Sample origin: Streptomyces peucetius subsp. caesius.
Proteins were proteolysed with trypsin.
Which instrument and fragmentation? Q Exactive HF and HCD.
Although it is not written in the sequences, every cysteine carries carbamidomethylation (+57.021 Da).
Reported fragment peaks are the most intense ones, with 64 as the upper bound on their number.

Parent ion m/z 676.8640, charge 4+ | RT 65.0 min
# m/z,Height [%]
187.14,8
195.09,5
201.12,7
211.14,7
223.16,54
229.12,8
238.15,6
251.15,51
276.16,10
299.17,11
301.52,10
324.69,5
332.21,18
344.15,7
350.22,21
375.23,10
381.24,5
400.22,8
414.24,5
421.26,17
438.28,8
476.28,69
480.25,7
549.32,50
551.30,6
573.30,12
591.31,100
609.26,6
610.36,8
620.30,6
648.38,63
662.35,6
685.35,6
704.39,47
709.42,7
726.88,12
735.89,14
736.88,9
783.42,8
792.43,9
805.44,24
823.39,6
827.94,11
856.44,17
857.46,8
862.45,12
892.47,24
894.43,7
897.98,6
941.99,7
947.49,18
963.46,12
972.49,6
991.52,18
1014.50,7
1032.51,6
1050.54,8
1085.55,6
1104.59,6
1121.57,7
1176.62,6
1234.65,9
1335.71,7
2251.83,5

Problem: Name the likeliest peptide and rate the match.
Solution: HIVAQVIDDIAGHTLASASTLDTSIR (confidence 0.99)

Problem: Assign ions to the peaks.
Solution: y5 591.31; y4 476.28; b6 648.38; a2 223.16; b2 251.15; b5 549.32; y6 704.39; y7 805.44; y8 892.47; b3 350.22; b3-H2O 332.21; b9 991.52; b4 421.26; b14 2+ 735.89; b14-H2O 2+ 726.88; b17-H2O 2+ 862.45; y5-H2O 573.30; b16 2+ 827.94; int(VAQ) 299.17; y3 375.23; b15 2+ 792.43; y14 2+ 736.88; b15-H2O 2+ 783.42; y17 2+ 857.46; int(ID) 229.12; y10 1050.54; b19-NH3 2+ 941.99; int(SI) 201.12; y13 1335.71; int(IDD) 344.15; y11 1121.57; y19 2+ 972.49; b18-H2O 2+ 897.98; b6 2+ 324.69; b7 2+ 381.24; int(GH) 195.09

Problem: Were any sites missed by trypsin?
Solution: None were missed.